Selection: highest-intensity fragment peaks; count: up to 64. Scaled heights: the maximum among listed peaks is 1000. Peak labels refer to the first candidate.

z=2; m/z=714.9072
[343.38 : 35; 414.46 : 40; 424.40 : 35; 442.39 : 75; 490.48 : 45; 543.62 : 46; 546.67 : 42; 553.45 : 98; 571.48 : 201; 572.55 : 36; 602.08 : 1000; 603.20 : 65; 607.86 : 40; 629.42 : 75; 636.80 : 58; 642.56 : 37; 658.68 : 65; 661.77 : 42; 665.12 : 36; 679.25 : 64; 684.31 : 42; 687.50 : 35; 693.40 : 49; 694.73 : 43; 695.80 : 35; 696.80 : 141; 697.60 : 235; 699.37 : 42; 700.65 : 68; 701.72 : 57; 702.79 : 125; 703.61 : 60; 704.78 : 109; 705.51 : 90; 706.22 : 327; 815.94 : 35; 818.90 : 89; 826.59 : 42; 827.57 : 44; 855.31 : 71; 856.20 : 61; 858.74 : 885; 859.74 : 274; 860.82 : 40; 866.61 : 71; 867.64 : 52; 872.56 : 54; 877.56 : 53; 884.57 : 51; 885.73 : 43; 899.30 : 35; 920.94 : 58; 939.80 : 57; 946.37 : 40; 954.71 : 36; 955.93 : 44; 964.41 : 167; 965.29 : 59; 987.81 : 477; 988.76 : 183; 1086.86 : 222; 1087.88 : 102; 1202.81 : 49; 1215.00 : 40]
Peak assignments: y4 490.48, y6 +TI 704.78, y8 +PG 858.74, y9 +E 987.81, y10 +V 1086.86, y12 +GA 1215.00, b4 343.38, b5 +V 442.39, b6 +E 571.48, b9 +PGT 826.59, b10 +I 939.80, b5-H2O 424.40, b6-H2O 553.45, a5 414.46, a6 543.62, a8 697.60, parent-H2O 2+ 706.22, b6 13C 572.55, y8 13C 859.74, y9 13C 988.76, y10 13C 1087.88
Candidate: LTGAVEPGTILTTR
ID confidence: 0.99
PTMs: none | Formula: C62H109N17O21 | Explained intensity: 51% | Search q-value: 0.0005 | Observed mass: 1427.800 Da

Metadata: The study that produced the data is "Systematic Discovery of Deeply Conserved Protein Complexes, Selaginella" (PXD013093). Sample: Selaginella moellendorffii. Sample conditions: run type: fraction series; material: green tissue; extract: native protein extract, size exclusion chromatography; fraction: SEC fraction 23. The digest was prepared with trypsin. Instrument: Orbitrap Fusion Lumos. Fragments were measured at unit resolution, so match them within 0.5 m/z.